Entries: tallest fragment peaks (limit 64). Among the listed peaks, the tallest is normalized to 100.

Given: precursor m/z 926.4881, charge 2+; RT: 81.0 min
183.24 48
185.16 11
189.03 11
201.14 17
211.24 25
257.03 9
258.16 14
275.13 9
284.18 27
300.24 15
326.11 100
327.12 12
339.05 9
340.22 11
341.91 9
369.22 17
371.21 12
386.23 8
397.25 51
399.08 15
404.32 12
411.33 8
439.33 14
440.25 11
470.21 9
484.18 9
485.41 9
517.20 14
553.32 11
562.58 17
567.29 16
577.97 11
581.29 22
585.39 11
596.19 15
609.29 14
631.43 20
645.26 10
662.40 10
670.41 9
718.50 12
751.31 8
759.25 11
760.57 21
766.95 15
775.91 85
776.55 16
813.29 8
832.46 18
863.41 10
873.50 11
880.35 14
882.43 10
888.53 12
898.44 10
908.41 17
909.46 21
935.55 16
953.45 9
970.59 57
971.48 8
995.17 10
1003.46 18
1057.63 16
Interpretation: STLPIDAPSPLENLEQK
Assignment confidence: secure, 99%
Competing matches: nothing close
Modified residues: none | Monoisotopic mass: 1850.9626 Da | Precursor error: -0.5 ppm | Share of listed intensity explained: 29% | Protein's organism: Mus musculus | Measured neutral mass: 1850.962 Da | Order not fixed by the main ion series: S1-T2, P4-A7, N13-L14, Q16-K17
Peaks accounted for:
183.24 48 unassigned
185.16 11 unassigned
189.03 11 b2
201.14 17 unassigned
211.24 25 unassigned
257.03 9 unassigned
258.16 14 unassigned
275.13 9 y2
284.18 27 b3-H2O
300.24 15 unassigned
326.11 100 unassigned
327.12 12 unassigned
339.05 9 unassigned
340.22 11 unassigned
341.91 9 unassigned
369.22 17 unassigned
371.21 12 a4
386.23 8 y3-H2O
397.25 51 unassigned
399.08 15 unassigned
404.32 12 y3
411.33 8 unassigned
439.33 14 unassigned
440.25 11 unassigned
470.21 9 unassigned
484.18 9 unassigned
485.41 9 unassigned
517.20 14 unassigned
553.32 11 unassigned
562.58 17 unassigned
567.29 16 unassigned
577.97 11 y10²⁺
581.29 22 unassigned
585.39 11 unassigned
596.19 15 unassigned
609.29 14 unassigned
631.43 20 y5
645.26 10 unassigned
662.40 10 unassigned
670.41 9 a7
718.50 12 unassigned
751.31 8 unassigned
759.25 11 unassigned
760.57 21 y6
766.95 15 unassigned
775.91 85 y14²⁺
776.55 16 unassigned
813.29 8 unassigned
832.46 18 unassigned
863.41 10 unassigned
873.50 11 y7
880.35 14 unassigned
882.43 10 b9
888.53 12 unassigned
898.44 10 unassigned
908.41 17 unassigned
909.46 21 unassigned
935.55 16 unassigned
953.45 9 unassigned
970.59 57 y8
971.48 8 y8 M+1
995.17 10 unassigned
1003.46 18 unassigned
1057.63 16 y9

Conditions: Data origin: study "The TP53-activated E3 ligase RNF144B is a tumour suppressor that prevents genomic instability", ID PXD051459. The sample was taken from Mus musculus. The sample: material: oncogene-expressing (E1A, HRas G12V) mouse embryonic fibroblasts; genotype: Rnf144b knockdown (shRNA); medium: DMEM with 10% FBS. The protein sample was treated with trypsin for digestion. Spectra from Orbitrap Eclipse, fragmentation method HCD. Fragments were measured at unit resolution, so match them within 0.5 m/z.